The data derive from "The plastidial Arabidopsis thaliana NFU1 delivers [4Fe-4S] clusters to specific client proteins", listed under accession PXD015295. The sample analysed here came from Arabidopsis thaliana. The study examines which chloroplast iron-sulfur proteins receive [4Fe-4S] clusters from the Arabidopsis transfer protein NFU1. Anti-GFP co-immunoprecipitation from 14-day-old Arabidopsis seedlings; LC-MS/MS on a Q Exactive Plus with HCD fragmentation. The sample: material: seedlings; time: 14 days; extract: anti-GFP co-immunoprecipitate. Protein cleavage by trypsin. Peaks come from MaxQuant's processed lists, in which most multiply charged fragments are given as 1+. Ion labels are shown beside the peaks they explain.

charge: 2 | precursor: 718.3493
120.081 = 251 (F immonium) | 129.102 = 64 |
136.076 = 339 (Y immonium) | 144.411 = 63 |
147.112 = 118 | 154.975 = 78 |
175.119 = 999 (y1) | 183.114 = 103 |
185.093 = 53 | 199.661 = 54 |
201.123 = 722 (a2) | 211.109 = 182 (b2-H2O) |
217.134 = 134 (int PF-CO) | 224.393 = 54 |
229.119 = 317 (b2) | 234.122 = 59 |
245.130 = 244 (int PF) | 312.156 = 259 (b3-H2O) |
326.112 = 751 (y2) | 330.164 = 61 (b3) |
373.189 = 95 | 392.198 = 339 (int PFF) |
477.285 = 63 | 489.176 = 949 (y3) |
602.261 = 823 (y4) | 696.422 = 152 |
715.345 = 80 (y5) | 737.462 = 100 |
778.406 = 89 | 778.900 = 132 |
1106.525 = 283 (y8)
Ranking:
1. EVTPFFIIYC[+47.9847]R - 90%
Modified residues: trioxidation on C10 | Calculated mass: 1434.6853 Da | Share of listed intensity explained: 84% | Bonds covered: 7 of 10 | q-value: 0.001 | Observed mass: 1434.684 Da